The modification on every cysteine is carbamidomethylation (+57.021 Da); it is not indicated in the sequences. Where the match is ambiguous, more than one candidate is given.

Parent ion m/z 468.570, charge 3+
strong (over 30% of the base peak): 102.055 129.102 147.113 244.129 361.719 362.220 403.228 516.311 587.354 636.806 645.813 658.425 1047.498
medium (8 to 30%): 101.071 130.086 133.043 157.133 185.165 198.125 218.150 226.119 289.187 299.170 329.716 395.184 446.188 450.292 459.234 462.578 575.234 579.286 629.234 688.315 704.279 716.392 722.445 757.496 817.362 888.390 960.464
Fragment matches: y1 at 147.11, y2 at 218.15, y3 at 289.19, y4 at 403.23, y5 at 516.31, y6 at 587.35, y7 at 716.39, y9 at 960.46, y10 at 1047.50, y12^2+ at 645.81, b6 at 688.32, b7 at 817.36, b8 at 888.39, y1-H2O at 129.10, y1-NH3 at 130.09, y11-H2O^2+ at 579.29, y12-H2O^2+ at 636.81, int(DK) at 244.13, int(AIN) at 299.17, int(DKSD) at 446.19, E immonium at 102.06
Best candidate: LDKSDEEAINAAK (high, 99%)
Mods: none; Formula: C58H98N16O24; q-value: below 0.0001; Observed mass: 1402.688 Da; Order not shown by the fragments: D2-K3, D5-E6

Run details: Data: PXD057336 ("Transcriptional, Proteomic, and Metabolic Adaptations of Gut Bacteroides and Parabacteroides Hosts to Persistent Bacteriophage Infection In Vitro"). The peptides come from proteins digested with trypsin. Fragment spectra were generated by HCD and measured on Orbitrap Exploris 480.